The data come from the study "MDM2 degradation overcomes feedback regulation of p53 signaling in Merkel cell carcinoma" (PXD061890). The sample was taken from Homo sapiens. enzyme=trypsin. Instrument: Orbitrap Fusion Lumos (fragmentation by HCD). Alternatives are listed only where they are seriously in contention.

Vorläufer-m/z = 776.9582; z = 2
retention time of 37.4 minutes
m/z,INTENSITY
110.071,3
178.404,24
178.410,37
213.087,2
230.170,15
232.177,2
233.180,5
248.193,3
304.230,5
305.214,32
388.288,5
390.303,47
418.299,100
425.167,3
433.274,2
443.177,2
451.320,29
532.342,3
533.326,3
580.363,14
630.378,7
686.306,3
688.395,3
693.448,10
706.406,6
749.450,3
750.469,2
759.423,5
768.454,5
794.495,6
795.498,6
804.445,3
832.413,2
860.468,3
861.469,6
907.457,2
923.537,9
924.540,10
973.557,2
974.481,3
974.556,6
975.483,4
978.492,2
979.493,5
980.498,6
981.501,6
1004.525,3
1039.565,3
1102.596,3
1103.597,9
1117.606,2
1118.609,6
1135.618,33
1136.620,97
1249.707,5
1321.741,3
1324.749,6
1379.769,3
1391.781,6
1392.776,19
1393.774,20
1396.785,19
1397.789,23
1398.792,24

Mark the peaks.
{"y_1": 451.320, "y_2": 580.363, "y_3": 693.448, "y_4": 794.495, "y_5": 923.537, "y_7": 1135.618, "b_1": 418.299, "b_3": 630.378, "b_4": 759.423, "b_5": 860.468, "b_6": 973.557, "b_7": 1102.596, "y_7-H2O": 1117.606, "a_1": 390.303, "internal PDET": 443.177, "tag ion": 305.214, "y_5 isotope": 924.540}

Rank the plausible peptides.
[TMTpro]-IPDETLEK[TMTpro]
Conf.: 0.99

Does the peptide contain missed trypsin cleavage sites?
Missed cleavages: none.

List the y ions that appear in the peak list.
y1, y2, y3, y4, y5 and y7.